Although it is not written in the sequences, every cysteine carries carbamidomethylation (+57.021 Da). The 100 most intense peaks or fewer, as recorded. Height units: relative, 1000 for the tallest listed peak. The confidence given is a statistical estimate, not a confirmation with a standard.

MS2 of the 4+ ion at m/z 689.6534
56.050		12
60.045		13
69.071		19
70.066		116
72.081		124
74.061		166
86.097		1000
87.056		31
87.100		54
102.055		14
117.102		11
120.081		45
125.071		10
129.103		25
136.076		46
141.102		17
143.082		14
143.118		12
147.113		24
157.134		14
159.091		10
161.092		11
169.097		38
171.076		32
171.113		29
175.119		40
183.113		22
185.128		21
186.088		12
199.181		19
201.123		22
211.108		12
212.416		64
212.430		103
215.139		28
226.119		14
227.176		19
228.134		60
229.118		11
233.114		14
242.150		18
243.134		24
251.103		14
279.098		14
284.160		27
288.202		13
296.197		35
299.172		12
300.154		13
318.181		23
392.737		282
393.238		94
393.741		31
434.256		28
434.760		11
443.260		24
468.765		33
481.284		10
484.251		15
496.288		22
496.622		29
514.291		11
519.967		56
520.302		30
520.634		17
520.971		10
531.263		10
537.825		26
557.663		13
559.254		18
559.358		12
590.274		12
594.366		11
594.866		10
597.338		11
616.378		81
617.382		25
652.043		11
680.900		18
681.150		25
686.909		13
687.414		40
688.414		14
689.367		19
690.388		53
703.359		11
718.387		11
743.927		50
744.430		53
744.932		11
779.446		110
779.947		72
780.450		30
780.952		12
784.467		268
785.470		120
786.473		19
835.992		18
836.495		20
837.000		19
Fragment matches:
* 175.119 = y1
* 288.202 = y2
* 559.358 = y5
* 616.378 = y6
* 687.414 = y7
* 784.467 = y8
* 392.737 = y8^2+
* 443.260 = y9^2+
* 171.113 = b2
* 242.150 = b3
* 484.251 = b6
* 597.338 = b7
* 481.284 = b10^2+
* 537.825 = b11^2+
* 594.366 = b12^2+
* 686.909 = b14^2+
* 743.927 = b15^2+
* 496.288 = b15^3+
* 779.446 = b16^2+
* 519.967 = b16^3+
* 835.992 = b17^2+
* 557.663 = b17^3+
* 434.256 = y9-H2O^2+
* 143.118 = a2
* 141.102 = PA-CO internal
* 143.082 = AA internal
* 157.134 = AI-CO internal
* 169.097 = PA internal
* 183.113 = LS-H2O internal
* 185.128 = AI internal
* 186.088 = AN internal
* 199.181 = IL-CO internal
* 201.123 = LS internal
* 226.119 = PAG internal
* 227.176 = IL internal
* 299.172 = LGQ internal
* 60.045 = imm. S
* 70.066 = imm. P
* 72.081 = imm. V
* 74.061 = imm. T
* 86.097 = imm. L/I
* 87.056 = imm. N
* 87.100 = imm. L/I M+1
* 393.238 = y8^2+ M+1
* 393.741 = y8^2+ M+2
* 434.760 = y9-H2O^2+ M+1
* 496.622 = b15^3+ M+1
* 520.302 = b16^3+ M+1
* 520.634 = b16^3+ M+2
* 520.971 = b16^3+ M+3
* 594.866 = b12^2+ M+1
* 617.382 = y6 M+1
* 688.414 = y7 M+1
* 744.430 = b15^2+ M+1
* 744.932 = b15^2+ M+2
* 779.947 = b16^2+ M+1
* 780.450 = b16^2+ M+2
* 780.952 = b16^2+ M+3
* 785.470 = y8 M+1
* 786.473 = y8 M+2
* 836.495 = b17^2+ M+1
* 837.000 = b17^2+ M+2
Putative peptide: IGAANGIKHVILGQNAILSTPAGSALIR
Chance of being right: 0.99
Modifications: none; Monoisotopic mass: 2754.5868 Da; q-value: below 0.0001; Protein: phosphoglucomutase (alpha-D-glucose-1,6-bisphosphate-dependent) (CNAG_06313, J9W313); Position in protein: 75-102; Organism: Cryptococcus neoformans; Residues the ladder does not order: I1-G2, A4-G6, K8-V10, G13-Q14, L18-S19, S24-L26

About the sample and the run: The sample was obtained from Cryptococcus neoformans VNI. Sample details: strain: clinical isolate 2807 (VNI); material: cytoplasmic protein extract of yeast cells; medium: minimal medium. Proteolysis was carried out with trypsin. What were the spectra measured on? Q Exactive HF.